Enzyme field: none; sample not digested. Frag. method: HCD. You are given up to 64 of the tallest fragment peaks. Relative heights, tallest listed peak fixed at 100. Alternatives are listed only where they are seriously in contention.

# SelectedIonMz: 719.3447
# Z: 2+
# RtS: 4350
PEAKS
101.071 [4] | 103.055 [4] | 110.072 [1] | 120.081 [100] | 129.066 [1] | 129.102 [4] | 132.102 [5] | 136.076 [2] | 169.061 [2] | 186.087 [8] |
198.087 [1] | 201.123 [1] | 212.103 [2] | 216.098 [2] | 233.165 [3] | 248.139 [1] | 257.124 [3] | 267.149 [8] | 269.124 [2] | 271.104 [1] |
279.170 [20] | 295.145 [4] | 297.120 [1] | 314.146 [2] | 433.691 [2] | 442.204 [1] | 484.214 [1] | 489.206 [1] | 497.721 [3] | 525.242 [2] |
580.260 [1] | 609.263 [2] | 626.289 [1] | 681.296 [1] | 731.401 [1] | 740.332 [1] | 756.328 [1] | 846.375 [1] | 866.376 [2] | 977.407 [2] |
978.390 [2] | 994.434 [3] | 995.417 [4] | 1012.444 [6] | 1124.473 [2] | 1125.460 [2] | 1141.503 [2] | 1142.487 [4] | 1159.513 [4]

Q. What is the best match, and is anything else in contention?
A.
  ANAGPNTNGSQFFI: 99%

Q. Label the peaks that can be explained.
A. 132.102 = y1 | 279.170 = y2 | 186.087 = b2 | 257.124 = b3 | 314.146 = b4 | 525.242 = b6 | 626.289 = b7 | 740.332 = b8 | 1012.444 = b11 | 1159.513 = b12 | 169.061 = b2-NH3 | 297.120 = b4-NH3 | 609.263 = b7-NH3 | 866.376 = b10-H2O | 994.434 = b11-H2O | 995.417 = b11-NH3 | 1141.503 = b12-H2O | 1142.487 = b12-NH3 | 129.066 = int(AG) | 198.087 = int(NT-H2O) | 212.103 = int(PN) | 216.098 = int(NT) | 267.149 = int(FF-CO) | 269.124 = int(GPN) | 295.145 = int(FF) | 484.214 = int(PNTNG) | 101.071 = Imm-Q | 120.081 = Imm-F

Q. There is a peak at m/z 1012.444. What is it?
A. That's b11 at m/z 1012.444, in other words the first 11 residues (ANAGPNTNGSQ), charge 1+.

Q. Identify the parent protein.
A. Peptidyl-prolyl cis-trans isomerase F, mitochondrial (Ppif, Q99KR7), residues 142 to 155 (other genes whose proteins hold it: 2).